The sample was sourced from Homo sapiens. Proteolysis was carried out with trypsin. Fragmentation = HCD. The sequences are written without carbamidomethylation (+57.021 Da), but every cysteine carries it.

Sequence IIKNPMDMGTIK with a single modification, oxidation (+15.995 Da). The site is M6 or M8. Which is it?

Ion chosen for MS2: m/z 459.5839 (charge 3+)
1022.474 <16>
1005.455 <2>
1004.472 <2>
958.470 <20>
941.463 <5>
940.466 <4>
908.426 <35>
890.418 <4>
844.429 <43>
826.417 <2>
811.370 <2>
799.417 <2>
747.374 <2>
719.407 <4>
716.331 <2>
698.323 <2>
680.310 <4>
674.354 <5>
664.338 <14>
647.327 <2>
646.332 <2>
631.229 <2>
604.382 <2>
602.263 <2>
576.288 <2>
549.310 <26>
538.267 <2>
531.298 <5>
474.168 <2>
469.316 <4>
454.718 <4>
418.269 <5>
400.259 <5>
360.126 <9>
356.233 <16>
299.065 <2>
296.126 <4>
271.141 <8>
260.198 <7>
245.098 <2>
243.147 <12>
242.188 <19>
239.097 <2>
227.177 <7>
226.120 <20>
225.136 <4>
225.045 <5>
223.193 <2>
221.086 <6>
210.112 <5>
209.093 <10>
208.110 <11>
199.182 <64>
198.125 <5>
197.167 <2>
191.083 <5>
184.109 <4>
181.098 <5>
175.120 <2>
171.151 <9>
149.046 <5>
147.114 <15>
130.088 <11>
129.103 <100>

The peptide is IIKNPM[Oxidation]DMGTIK, with the modification on M6. ion(s): y5 at 549.310 and y6 at 664.338 | fits: M6 | does not fit: M8.

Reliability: confident, 99%
Explained peaks:
129.103  y1-H2O
130.088  y1-NH3
147.114  y1
199.182  a2
227.177  b2
242.188  y2-H2O
260.198  y2
356.233  int. IKN
360.126  int. PM[Oxidation]D
400.259  y4-H2O
418.269  y4
454.718  y8++
469.316  b4
474.168  int. NPM[Oxidation]D
531.298  y5-H2O
549.310  y5
646.332  y6-H2O
664.338  y6
747.374  y7-CH4SO
811.370  y7
844.429  y8-CH4SO
890.418  y8-H2O
908.426  y8
941.463  b8-H2O
958.470  y9-CH4SO
1022.474  y9